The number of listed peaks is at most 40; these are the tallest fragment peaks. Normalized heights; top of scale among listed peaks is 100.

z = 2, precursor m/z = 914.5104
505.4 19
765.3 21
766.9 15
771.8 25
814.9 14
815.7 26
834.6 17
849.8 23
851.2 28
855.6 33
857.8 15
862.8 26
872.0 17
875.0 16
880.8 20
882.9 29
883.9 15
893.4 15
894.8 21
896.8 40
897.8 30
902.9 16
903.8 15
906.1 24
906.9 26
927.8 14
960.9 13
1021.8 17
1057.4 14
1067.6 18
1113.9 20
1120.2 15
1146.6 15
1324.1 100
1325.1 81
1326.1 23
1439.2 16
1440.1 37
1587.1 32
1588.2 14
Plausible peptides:
- NKFDPLWNNIILGGVK (confidence 0.90)
Modified residues: none
Monoisotopic mass: 1827.0043 Da
Precursor error: +1.1 ppm
Share of listed intensity explained: 27%
Backbone bonds with an ion: 5 of 15
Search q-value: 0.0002
Matched peaks:
y(9) 927.8
y(10) 1113.9
y(12) 1324.1
y(13) 1439.2
y(15)++ 857.8
b(4) 505.4
y(12) iso1 1325.1

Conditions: The sample under study is from Selaginella moellendorffii. Conditions of this sample: run type: fraction series; material: green tissue; extract: native protein extract, size exclusion chromatography; fraction: SEC fraction 12. Peptides were produced with trypsin as the protease. Spectrometer: Orbitrap Fusion Lumos. Fragment m/z values are accurate only to about 0.5.